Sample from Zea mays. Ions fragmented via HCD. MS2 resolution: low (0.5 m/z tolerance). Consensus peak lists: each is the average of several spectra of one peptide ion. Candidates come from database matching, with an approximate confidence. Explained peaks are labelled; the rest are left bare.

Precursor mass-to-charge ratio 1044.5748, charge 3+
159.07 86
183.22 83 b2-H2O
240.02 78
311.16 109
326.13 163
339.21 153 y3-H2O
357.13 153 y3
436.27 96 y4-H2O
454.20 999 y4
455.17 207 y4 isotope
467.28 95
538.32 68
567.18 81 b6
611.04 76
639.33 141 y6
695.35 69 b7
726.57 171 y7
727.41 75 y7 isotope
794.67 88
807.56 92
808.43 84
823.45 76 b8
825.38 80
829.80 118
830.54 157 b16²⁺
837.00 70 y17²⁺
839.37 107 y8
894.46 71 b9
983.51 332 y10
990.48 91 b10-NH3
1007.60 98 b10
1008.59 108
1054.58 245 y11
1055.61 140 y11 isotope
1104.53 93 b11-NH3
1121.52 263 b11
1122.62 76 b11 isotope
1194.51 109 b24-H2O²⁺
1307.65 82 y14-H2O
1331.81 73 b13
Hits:
- ISLGPVQQALNPLQQ(deam)AFASIAGSISGQPPLK: possible, 45%
- ISLGPVQQALNPLQ(deam)QAFASIAGSISGQPPLK: unlikely, 35%
- ISLGPVQQALN(deam)PLQQAFASIAGSISGQPPLK: unlikely, 15%
The fragments leave the site open.